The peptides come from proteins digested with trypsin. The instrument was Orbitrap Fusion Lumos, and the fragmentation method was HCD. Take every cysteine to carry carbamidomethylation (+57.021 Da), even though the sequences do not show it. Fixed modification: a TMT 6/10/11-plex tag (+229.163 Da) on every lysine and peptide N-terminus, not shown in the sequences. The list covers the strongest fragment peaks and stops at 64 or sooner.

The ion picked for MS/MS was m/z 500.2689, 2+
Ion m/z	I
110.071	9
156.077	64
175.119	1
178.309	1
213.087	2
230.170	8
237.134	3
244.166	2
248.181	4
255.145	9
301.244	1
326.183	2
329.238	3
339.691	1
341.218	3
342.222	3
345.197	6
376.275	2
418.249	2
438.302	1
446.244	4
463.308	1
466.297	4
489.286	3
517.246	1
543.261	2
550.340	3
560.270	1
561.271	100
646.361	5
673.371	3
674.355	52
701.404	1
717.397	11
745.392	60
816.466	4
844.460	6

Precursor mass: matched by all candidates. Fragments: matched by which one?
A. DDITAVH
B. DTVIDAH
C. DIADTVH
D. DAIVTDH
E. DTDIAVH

Candidate E.

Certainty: near certain
Fragment matches: b3 at 561.27, y1 at 156.08, b5 at 745.39, b4 at 674.36, a5 at 717.40, imm. H at 110.07, y2 at 255.15, whole tag at 230.17, b6 at 844.46, b1 at 345.20, a4 at 646.36, b2 at 446.24, a6 at 816.47, y2-H2O at 237.13, b3-H2O at 543.26, a2 at 418.25, y3 at 326.18